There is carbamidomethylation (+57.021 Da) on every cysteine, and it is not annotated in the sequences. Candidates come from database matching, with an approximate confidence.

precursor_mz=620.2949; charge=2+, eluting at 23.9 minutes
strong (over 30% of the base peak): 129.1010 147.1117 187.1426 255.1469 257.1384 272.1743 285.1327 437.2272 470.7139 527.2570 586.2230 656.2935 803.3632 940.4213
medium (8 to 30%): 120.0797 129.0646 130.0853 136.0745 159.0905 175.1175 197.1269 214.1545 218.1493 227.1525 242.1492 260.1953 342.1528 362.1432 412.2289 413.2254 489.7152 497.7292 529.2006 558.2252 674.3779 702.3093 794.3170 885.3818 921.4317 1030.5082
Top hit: WIHFEDGHAK, probability 99%
Intensity explained: 66%
Cleavages seen: 8 of 9
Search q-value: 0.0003
Protein match: Hypothetical lipoprotein (Fjoh_1342, A5FK97)
Taxon: Flavobacterium johnsoniae
Neutral mass: 1238.575 Da
Order not fixed by the main ion series: W1-I2
Annotated peaks: 120.0797 is imm(F); 129.1010 is y1-H2O; 130.0853 is y1-NH3; 147.1117 is y1; 159.0905 is imm(W); 218.1493 is y2; 257.1384 is internal-HF-CO; 272.1743 is a2; 285.1327 is internal-HF; 412.2289 is y4; 437.2272 is b3; 470.7139 is y8²⁺; 527.2570 is y5; 529.2006 is internal-HFED; 656.2935 is y6; 803.3632 is y7; 885.3818 is b7; 940.4213 is y8

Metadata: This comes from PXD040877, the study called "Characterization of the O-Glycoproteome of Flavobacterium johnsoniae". Organism(s): Flavobacterium johnsoniae UW101. Recorded for this sample: strain: UW101; material: soluble fraction; extract: SDS-PAGE gel bands, trypsin digest. Proteins were subjected to digestion with trypsin. The mass spectrometer used for acquisition was Orbitrap Fusion Lumos.